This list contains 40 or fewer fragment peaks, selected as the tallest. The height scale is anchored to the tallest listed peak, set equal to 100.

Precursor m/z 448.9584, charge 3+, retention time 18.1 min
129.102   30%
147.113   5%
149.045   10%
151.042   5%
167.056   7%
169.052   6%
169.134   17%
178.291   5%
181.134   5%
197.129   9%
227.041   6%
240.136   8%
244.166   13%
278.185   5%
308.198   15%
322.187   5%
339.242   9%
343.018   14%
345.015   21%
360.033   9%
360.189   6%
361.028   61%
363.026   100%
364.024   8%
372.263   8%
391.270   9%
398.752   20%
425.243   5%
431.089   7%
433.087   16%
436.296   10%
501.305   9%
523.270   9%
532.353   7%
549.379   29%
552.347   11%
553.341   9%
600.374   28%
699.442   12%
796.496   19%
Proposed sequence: KLPPLPVVEKPK
Assignment confidence: 99%
Chemical formula: C65H113N15O15
Monoisotopic mass: 1343.8541 Da
Error: -0.5 ppm
Matched intensity: 40%
Cleavages seen: 10 of 11
Protein: Double-stranded RNA-binding protein Staufen homolog 2 (STAU2, Q9NUL3)
Measured neutral mass: 1343.853 Da
Peak identities: y_1-H2O = 129.102 | y_1 = 147.113 | y_2 = 244.166 | LPP internal = 308.198 | b_3 = 339.242 | y_3 = 372.263 | y_7(2+) = 398.752 | PVVE internal = 425.243 | b_4 = 436.296 | y_4 = 501.305 | b_5-NH3 = 532.353 | b_5 = 549.379 | y_10(2+) = 552.347 | y_5 = 600.374 | y_6 = 699.442 | y_7 = 796.496

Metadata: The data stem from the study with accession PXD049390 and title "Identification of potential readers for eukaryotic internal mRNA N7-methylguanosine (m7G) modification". Sample from Homo sapiens. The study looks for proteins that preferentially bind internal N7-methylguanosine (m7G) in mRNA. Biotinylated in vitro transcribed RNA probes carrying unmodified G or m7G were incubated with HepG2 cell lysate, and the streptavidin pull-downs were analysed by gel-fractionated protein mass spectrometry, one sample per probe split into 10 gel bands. The sample: strain: HepG2; material: cell lysate; extract: biotinylated RNA probe streptavidin pull-down; fraction: gel band 05. Digest: trypsin. Note that the instrument was Orbitrap Fusion Lumos.